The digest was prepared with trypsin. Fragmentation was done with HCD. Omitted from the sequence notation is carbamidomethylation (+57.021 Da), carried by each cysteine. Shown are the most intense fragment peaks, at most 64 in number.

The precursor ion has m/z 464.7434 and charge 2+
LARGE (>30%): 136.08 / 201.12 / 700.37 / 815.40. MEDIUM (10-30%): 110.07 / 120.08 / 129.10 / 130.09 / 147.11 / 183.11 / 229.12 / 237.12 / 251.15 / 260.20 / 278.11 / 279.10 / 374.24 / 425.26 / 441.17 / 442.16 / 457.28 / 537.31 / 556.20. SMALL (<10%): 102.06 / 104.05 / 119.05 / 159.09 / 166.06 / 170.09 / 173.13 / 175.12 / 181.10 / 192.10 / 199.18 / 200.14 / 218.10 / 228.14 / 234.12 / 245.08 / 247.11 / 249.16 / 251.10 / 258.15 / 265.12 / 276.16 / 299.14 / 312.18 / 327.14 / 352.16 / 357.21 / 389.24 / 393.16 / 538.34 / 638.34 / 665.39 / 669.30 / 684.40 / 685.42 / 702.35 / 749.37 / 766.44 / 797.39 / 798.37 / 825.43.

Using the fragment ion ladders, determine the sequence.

The precursor ion (m/z 464.7434, charge 2+) has a neutral mass of 927.472 Da.

y series | from C-terminus | start H2O + H+ (19.018):
y1 147.11: +128.09 = K
y2 260.20: +113.09 = L/I
y3 374.24: +114.04 = N
y4 537.31: +163.07 = Y
y5 700.37: +163.06 = Y
y6 815.40: +115.03 = D
Subtracting the last y ion from MH+: 113.08 = L/I

b series, N-terminal end first, starting from the mass of a proton (1.007):
b2 229.12: +228.11 = a gap that fits D + L/I, or E + V, or M + P (order open)
b? 669.30: +440.18 = residues left unassigned
Beyond the last b ion, up to the whole peptide (MH+, less water): 241.17 = a gap that fits K + L/I (order open)

We match the spectrum to IDYYNIK, calculated mass 927.470 Da. These steps cannot tell L from I.

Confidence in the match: 99%
Peak identities: 129.10 = y1-H2O | 130.09 = y1-NH3 | 136.08 = imm. Y | 147.11 = y1 | 200.14 = internal NI-CO | 201.12 = a2 | 228.14 = internal NI | 229.12 = b2 | 251.10 = internal DY-CO | 260.20 = y2 | 278.11 = internal YN | 279.10 = internal DY | 299.14 = internal YY-CO | 327.14 = internal YY | 357.21 = y3-NH3 | 374.24 = y3 | 441.17 = internal YYN | 442.16 = internal DYY | 537.31 = y4 | 556.20 = internal DYYN | 669.30 = b5 | 700.37 = y5 | 797.39 = y6-H2O | 798.37 = y6-NH3 | 815.40 = y6